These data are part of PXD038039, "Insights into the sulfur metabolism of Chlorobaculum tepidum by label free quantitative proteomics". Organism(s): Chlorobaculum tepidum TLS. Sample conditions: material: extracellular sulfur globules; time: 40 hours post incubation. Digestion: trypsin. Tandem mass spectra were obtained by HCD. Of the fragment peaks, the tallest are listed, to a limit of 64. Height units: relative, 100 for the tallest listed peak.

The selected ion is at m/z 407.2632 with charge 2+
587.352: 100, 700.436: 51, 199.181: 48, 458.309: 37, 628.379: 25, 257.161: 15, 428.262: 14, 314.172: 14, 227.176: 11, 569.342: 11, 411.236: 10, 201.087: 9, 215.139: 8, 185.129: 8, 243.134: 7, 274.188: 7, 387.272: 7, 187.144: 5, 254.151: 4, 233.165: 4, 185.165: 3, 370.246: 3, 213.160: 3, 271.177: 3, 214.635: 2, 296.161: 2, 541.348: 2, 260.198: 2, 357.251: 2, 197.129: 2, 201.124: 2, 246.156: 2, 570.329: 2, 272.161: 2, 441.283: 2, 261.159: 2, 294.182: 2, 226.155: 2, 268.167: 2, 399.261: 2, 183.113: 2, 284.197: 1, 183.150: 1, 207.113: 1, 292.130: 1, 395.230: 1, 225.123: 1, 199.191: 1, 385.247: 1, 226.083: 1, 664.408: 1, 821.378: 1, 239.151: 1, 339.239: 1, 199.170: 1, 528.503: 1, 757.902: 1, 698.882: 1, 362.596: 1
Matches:
1. ILEAIVR (firm)
Modified residues: none | Intensity explained: 76% | Backbone bonds with an ion: 5 of 6 | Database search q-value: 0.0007 | From protein: Holliday junction branch migration complex subunit RuvB (ruvB, Q8KC00) | Location: 266-272 | Protein's organism: Chlorobaculum tepidum | Residues whose order the peaks leave open: V6-R7
Peak labels:
185.129,internal-AI
185.165,internal-IV-CO
199.181,a2
201.087,internal-EA
213.160,internal-IV
215.139,internal-LE-CO
225.123,internal-LE-H2O
227.176,b2
243.134,internal-LE
257.161,y2-NH3
274.188,y2
284.197,internal-AIV
294.182,y5++
296.161,internal-LEA-H2O
314.172,internal-LEA
370.246,y3-NH3
387.272,y3
441.283,y4-NH3
458.309,y4
569.342,y5-H2O
570.329,y5-NH3
587.352,y5
700.436,y6